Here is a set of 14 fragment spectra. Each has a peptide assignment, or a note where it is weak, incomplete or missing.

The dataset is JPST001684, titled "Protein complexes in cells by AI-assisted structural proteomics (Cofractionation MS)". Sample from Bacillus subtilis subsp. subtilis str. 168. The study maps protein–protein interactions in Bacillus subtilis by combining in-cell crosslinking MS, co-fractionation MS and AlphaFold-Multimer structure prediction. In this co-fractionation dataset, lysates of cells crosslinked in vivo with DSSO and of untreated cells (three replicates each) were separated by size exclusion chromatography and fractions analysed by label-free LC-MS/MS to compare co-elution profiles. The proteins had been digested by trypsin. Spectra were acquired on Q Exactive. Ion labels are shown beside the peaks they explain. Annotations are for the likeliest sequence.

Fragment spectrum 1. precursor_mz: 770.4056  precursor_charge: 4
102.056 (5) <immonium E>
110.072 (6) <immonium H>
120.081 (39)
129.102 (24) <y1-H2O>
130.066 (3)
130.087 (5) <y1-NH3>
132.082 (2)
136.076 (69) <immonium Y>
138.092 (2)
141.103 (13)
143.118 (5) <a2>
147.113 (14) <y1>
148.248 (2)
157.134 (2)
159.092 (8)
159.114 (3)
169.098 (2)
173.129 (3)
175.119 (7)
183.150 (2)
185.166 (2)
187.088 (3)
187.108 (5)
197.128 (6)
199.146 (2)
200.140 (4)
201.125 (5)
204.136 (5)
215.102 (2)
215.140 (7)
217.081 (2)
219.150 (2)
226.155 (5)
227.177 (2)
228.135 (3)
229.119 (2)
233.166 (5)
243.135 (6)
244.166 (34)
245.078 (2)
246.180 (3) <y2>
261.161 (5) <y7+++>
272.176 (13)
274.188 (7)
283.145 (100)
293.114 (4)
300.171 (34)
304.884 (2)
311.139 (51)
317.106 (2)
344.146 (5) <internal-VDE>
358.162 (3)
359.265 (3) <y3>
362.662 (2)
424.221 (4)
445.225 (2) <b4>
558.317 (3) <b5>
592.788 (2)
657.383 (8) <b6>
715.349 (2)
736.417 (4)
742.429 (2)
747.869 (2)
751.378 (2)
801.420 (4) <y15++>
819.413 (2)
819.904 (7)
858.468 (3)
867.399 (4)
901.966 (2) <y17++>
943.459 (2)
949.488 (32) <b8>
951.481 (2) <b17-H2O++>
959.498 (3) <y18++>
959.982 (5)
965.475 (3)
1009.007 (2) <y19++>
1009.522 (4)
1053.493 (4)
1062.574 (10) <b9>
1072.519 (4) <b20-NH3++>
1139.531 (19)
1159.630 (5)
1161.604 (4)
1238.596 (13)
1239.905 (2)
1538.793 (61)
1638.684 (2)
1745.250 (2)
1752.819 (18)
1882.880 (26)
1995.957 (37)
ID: GLHHLVYEIVDNSVDEVLAGHGDHIIVK (confidence 0.90)
Molecular formula: C138H216N38O42 | Intensity explained: 25% | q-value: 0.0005 | Protein: DNA topoisomerase 4 subunit B (parE, Q59192)

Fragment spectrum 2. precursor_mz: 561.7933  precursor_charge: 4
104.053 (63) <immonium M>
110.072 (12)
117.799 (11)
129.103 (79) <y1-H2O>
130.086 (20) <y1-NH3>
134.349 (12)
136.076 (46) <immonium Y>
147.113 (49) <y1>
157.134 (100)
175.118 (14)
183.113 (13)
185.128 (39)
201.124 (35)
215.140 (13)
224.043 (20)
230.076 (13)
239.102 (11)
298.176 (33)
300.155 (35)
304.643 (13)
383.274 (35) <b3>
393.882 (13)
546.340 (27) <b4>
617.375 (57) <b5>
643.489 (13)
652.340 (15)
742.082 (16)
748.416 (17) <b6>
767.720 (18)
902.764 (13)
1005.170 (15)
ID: RILYAMNDLGMTSDKPYKK (confidence 0.90)
Molecular formula: C99H162N26O29S2 | Intensity explained: 45% | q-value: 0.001 | Protein: DNA gyrase subunit A (gyrA, P05653)

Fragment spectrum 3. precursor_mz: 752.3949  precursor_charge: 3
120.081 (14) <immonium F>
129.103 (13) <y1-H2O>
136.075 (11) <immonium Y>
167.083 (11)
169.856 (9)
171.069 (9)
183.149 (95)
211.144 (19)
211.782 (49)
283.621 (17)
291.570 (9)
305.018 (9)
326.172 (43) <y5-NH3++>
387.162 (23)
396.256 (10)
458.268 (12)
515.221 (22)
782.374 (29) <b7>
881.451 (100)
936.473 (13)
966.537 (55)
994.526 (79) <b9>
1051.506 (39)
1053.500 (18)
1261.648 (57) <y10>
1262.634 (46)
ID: ENLPQEAIVGKFNFYKETK (confidence 0.60) / anything else (confidence 0.40)

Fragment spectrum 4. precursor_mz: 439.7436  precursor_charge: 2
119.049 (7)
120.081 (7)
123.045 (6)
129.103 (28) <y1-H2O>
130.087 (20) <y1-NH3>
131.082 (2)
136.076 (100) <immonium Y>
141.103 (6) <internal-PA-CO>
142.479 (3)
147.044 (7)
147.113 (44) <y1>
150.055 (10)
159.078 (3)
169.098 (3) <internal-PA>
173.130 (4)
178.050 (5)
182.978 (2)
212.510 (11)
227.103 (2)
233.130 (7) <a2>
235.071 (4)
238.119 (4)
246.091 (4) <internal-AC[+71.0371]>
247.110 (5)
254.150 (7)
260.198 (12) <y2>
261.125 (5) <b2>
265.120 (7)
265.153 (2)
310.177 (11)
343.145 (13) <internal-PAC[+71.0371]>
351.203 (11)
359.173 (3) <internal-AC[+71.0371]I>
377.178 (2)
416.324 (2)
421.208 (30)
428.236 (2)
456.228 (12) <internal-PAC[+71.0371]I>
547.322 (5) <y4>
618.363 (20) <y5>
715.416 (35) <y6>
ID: YPAC[+71.0371]ILK (confidence 0.90)
Protein: Iron-sulfur cluster assembly protein SufB (sufB, O32162)

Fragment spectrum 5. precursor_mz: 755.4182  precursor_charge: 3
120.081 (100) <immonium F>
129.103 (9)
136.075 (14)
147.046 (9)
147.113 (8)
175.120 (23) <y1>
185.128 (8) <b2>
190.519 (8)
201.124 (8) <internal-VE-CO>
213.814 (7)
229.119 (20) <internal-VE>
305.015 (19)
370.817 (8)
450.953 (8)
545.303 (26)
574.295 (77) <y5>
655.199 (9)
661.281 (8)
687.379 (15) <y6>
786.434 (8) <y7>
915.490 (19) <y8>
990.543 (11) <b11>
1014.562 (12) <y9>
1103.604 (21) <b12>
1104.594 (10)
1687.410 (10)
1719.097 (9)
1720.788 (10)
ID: IAIGHAGIADALFVEVLGNVER (confidence 0.90)
Molecular formula: C102H166N28O30 | Intensity explained: 65% | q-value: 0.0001 | Protein: ATP phosphoribosyltransferase regulatory subunit (hisZ, O34459)

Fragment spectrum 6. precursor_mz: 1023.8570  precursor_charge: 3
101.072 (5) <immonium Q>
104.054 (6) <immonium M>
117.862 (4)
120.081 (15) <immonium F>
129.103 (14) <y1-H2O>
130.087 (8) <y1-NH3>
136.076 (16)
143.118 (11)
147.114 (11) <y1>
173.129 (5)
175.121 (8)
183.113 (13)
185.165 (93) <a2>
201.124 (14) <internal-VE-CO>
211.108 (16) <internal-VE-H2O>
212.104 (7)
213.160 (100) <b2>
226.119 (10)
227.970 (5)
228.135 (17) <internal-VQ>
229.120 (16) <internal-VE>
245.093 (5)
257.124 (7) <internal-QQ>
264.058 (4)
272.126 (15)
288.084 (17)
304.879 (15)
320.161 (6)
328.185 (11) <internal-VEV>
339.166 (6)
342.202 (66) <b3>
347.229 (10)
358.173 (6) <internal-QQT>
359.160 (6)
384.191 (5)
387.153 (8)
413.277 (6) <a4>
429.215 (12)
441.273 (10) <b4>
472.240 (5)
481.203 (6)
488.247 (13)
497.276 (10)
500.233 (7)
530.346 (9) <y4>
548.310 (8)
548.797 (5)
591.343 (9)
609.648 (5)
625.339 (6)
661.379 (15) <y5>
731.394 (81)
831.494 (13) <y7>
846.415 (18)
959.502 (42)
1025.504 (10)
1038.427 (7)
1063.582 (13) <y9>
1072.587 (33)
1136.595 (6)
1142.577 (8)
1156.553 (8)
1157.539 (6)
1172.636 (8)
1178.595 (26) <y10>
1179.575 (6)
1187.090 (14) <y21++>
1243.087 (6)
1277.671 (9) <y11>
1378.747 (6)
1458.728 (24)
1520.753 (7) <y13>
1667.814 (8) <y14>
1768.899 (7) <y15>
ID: LVEVQQTSAMLTTFNEVDMTAVMNLRK (confidence 0.99)
Molecular formula: C131H221N35O43S3 | Intensity explained: 50% | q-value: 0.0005 | Protein: Dihydrolipoyllysine-residue succinyltransferase component of 2-oxoglutarate dehydrogenase complex (odhB, P16263)

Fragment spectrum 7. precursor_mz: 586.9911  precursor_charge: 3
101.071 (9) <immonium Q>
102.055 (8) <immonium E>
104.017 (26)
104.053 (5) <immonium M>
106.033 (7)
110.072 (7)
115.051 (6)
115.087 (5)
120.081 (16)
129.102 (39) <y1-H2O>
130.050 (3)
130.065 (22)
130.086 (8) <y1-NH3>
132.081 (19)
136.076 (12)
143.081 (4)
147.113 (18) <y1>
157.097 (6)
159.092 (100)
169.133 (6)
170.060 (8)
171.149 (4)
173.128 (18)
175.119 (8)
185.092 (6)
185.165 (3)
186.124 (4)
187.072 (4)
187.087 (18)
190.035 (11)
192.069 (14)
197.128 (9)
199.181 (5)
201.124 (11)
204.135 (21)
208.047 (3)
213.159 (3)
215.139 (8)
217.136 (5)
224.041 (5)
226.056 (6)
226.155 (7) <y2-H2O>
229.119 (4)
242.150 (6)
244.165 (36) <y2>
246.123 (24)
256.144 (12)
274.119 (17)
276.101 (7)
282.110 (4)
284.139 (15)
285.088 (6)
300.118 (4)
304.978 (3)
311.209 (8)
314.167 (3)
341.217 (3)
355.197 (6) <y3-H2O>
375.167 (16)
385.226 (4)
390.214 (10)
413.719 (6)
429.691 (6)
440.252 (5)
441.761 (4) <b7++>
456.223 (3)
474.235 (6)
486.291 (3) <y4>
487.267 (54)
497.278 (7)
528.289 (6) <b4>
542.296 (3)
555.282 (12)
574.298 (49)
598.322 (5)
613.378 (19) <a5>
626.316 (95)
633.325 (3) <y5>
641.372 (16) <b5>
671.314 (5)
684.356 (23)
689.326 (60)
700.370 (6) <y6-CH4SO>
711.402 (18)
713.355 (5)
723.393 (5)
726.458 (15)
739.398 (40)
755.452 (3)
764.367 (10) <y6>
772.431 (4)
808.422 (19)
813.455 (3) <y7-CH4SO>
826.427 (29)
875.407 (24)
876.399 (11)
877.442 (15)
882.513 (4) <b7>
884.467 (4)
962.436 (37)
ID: KRNEILQLMM[+15.9949]IEPK (confidence 0.80) / KRNEILQLM[+15.9949]MIEPK (confidence 0.10)
Positional isomers that this scan does not fully resolve.
Protein: Vegetative protein 296 (sufC, P80866)

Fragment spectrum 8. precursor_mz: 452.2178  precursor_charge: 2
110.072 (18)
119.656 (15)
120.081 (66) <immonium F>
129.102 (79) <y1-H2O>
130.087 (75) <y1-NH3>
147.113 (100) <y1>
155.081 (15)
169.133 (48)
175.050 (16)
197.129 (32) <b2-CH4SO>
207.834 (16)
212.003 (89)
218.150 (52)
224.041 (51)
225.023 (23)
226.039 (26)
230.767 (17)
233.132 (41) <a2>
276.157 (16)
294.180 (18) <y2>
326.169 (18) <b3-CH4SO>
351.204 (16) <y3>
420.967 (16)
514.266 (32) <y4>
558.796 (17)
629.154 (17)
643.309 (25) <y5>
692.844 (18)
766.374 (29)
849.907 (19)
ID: M[+15.9949]LEYGFK (confidence 0.99)
Molecular formula: C42H62N8O12S | Intensity explained: 49% | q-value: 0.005 | Protein: Nicotinate phosphoribosyltransferase (pncB, O32090)

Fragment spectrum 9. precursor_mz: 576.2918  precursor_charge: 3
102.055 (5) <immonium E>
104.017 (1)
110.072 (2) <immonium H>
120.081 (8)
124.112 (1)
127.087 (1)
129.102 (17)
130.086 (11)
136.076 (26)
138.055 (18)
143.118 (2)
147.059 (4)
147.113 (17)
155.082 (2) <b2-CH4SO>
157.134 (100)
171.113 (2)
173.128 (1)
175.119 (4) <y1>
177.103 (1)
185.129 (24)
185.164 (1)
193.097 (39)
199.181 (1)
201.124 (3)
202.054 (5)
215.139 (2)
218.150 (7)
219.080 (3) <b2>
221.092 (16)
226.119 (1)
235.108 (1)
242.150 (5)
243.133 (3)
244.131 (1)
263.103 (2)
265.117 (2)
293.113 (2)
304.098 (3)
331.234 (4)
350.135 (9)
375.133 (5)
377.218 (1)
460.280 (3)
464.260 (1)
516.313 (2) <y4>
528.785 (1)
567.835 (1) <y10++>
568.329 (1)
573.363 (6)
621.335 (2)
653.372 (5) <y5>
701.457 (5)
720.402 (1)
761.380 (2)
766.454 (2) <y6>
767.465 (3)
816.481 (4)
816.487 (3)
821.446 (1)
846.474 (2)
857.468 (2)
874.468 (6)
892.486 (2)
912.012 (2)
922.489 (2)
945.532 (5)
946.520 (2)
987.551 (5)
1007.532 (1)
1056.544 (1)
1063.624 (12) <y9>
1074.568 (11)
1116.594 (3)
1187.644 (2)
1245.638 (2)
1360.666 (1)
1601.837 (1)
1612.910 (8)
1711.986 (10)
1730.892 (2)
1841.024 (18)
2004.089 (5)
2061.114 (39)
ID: AM[+15.9949]C[+71.0371]EAAPSIIHLLDR (confidence 0.90)
Protein: Succinate dehydrogenase flavoprotein subunit (sdhA, P08065)

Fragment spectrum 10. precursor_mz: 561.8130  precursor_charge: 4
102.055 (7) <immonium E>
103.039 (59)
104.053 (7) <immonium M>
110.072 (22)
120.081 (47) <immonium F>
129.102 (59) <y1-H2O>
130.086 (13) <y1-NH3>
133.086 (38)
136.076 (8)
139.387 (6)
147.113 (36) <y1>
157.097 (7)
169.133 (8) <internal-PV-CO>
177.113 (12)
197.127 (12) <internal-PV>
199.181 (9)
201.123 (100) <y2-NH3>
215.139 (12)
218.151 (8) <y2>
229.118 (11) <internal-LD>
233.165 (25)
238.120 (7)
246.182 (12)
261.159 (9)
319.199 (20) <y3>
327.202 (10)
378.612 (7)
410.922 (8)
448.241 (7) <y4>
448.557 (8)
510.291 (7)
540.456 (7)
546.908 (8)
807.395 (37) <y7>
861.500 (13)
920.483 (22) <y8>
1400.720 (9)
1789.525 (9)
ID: KFKQEPVPSAVILDMLETAK (confidence 0.90)
Molecular formula: C102H170N24O30S | Intensity explained: 56% | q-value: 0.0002 | Protein: Putative NAD(P)H nitroreductase YfhC (yfhC, O31571)

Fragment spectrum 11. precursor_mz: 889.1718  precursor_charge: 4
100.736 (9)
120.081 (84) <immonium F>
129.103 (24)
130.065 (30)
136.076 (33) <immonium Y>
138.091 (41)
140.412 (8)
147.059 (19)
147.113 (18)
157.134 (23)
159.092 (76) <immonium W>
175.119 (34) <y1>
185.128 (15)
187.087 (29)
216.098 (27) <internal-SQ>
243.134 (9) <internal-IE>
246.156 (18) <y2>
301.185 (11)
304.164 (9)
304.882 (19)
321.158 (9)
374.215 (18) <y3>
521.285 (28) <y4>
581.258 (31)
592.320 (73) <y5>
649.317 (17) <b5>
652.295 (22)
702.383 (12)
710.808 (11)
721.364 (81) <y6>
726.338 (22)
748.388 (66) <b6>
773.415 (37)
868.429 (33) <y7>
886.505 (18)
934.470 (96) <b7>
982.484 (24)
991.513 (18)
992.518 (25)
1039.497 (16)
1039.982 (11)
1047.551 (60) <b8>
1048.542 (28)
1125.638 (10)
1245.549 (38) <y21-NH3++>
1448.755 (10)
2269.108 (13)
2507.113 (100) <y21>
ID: KYDIEVWIPSQDTYREISSC[+71.0371]SNFEAFQAR (confidence 0.90)
Protein: Serine--tRNA ligase (serS, P37464)

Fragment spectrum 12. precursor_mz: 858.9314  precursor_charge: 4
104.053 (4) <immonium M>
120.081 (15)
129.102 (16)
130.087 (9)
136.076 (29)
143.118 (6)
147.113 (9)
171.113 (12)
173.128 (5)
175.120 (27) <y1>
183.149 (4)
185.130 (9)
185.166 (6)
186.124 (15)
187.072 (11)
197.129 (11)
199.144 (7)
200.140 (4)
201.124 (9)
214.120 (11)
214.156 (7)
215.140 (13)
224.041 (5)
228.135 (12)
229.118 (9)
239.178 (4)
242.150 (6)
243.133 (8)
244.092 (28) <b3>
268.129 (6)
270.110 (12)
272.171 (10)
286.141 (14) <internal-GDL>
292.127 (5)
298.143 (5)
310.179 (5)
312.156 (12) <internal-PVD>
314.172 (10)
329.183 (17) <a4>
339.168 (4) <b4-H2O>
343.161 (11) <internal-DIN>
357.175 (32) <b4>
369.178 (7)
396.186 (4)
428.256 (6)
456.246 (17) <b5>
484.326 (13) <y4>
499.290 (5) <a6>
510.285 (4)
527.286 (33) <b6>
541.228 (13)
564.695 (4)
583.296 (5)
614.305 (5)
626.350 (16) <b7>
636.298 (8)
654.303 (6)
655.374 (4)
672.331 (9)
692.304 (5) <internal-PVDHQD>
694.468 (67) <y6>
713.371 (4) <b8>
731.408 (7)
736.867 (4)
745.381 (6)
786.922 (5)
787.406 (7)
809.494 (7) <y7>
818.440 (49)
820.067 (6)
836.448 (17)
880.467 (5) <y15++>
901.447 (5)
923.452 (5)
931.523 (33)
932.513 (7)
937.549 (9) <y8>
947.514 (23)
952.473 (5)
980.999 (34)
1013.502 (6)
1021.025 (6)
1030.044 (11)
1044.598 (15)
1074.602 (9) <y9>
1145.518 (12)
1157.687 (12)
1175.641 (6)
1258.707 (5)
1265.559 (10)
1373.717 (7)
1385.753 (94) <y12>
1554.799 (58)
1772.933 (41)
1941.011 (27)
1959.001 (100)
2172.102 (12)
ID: AGDLVAVSGM[+15.9949]EDINVGETVC[+71.0371]PVDHQDPLPVLR (confidence 0.90)
Protein: Large ribosomal subunit assembly factor BipA (bipA, O07631)

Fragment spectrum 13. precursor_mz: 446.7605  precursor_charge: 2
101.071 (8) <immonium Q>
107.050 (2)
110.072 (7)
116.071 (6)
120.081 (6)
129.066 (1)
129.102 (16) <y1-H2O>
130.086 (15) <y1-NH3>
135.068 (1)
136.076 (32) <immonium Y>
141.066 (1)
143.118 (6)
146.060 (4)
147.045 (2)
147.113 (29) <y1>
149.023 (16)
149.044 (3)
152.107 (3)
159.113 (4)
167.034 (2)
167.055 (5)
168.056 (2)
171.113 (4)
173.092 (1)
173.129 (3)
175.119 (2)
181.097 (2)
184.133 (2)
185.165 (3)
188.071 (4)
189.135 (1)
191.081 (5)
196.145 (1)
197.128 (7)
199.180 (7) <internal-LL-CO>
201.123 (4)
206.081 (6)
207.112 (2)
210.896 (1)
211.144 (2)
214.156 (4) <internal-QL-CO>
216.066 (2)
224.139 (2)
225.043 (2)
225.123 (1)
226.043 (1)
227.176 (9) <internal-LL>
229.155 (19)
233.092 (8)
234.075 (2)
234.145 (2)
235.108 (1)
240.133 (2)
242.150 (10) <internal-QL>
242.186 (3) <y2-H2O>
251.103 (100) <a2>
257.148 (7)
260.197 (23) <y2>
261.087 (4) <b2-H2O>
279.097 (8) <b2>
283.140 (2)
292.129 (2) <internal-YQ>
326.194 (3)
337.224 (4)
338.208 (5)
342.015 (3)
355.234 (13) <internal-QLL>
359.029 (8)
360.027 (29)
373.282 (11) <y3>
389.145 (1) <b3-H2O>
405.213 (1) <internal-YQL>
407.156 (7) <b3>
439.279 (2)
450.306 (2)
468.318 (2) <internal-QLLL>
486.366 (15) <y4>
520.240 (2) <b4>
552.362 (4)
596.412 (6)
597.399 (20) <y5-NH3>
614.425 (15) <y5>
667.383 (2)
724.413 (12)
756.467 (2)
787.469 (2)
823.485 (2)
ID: DYQLLLK (confidence 0.50) / DYQLILK (confidence 0.50)
I/L variants: identical fragment masses.

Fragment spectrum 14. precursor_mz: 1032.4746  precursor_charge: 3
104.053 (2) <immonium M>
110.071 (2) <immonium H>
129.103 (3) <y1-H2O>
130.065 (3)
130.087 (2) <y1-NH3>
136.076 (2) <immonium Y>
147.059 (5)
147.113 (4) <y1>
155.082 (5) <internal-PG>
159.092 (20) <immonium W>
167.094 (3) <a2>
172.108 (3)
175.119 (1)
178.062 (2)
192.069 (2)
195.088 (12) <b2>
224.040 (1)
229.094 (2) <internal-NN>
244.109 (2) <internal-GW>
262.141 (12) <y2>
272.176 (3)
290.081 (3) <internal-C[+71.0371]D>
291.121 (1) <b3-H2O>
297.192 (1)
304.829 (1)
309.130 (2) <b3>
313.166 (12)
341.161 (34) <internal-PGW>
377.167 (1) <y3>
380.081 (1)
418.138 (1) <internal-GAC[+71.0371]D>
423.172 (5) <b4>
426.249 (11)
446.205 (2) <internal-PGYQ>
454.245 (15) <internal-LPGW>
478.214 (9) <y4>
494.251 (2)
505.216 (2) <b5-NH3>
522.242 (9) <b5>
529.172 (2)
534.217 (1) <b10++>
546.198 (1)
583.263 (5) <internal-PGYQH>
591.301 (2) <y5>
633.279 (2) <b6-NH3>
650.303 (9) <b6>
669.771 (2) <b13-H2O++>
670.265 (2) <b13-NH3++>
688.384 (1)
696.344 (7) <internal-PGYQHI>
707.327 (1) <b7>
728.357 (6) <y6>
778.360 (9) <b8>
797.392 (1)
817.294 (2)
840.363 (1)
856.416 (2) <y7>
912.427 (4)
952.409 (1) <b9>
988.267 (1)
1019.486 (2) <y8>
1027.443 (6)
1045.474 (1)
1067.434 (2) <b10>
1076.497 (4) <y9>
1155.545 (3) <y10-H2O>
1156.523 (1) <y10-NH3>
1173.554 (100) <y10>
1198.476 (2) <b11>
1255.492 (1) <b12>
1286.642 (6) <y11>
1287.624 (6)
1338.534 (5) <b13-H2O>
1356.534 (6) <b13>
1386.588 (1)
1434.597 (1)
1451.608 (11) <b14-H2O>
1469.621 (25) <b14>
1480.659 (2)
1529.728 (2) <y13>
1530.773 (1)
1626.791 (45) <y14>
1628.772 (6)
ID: GHNNVQGAC[+71.0371]DMGTLPGWLPGYQHITDDK (confidence 0.90)
Protein: Putative formate dehydrogenase YrhE (yrhE, Q795Y4)